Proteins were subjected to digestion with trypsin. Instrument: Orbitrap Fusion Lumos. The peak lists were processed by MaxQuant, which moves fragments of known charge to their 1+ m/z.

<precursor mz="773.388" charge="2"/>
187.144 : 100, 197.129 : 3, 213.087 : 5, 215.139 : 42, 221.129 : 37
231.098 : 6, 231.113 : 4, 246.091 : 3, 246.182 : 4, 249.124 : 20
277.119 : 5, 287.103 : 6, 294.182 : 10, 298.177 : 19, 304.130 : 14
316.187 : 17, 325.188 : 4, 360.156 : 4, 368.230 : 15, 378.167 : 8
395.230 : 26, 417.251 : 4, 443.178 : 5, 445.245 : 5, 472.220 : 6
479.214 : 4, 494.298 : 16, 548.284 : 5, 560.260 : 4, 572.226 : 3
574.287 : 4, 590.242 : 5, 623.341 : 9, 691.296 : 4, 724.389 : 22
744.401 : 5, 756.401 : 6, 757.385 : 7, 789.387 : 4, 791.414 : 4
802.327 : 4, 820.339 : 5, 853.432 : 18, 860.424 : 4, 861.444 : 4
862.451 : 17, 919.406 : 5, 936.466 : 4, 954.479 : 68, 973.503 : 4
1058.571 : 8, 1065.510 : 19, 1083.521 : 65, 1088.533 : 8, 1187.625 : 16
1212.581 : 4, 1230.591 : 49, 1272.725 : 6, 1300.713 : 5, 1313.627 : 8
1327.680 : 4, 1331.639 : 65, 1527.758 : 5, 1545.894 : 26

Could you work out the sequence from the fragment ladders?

For precursor m/z 773.388 and charge 2+: neutral mass 1544.761 Da.

From a start of water plus a proton (19.018), the y ions read from the C-terminal end:
y2 294.182: +275.164 = a gap (could be F + K, in either order)
y3 395.230: +101.048 = T
y4 494.298: +99.068 = V
y5 623.341: +129.043 = E
y6 724.389: +101.048 = T
y7 853.432: +129.043 = E
y8 954.479: +101.047 = T
y9 1083.521: +129.042 = E
y10 1230.591: +147.070 = F
y11 1331.639: +101.048 = T
Last y ion to whole peptide (MH+): 214.13 = a gap (could be L/I + T, in either order)

Series: b; read from: N-terminus; start: a proton (1.007):
b2 215.139: +214.132 = a gap (could be L/I + T, in either order)
b3 316.187: +101.048 = T

Partial sequence: <214.132>TFETETEVT<275.164>.

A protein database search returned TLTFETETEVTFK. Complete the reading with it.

214.132: TL, 214.132 by calculation
275.164: FK, 275.163 by calculation
Total: 1544.761 Da calculated, 1544.761 Da from the precursor.

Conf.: 99%
Peak assignments: {"187.144": "a2", "954.479": "y8", "1083.521": "y9", "1331.639": "y11", "1230.591": "y10", "215.139": "b2", "221.129": "int TF-CO", "395.230": "y3", "724.389": "y6", "249.124": "int TF", "298.177": "b3-H2O", "1065.510": "y9-H2O", "853.432": "y7", "316.187": "b3", "494.298": "y4", "294.182": "y2", "623.341": "y5", "1313.627": "y11-H2O", "378.167": "int TFE", "231.098": "int ET", "213.087": "int ET-H2O", "445.245": "b4-H2O", "277.119": "int FE", "1212.581": "y10-H2O", "231.113": "int TF-H2O", "479.214": "int TFET", "936.466": "y8-H2O", "574.287": "b5-H2O", "360.156": "int TFE-H2O", "197.129": "b2-H2O"}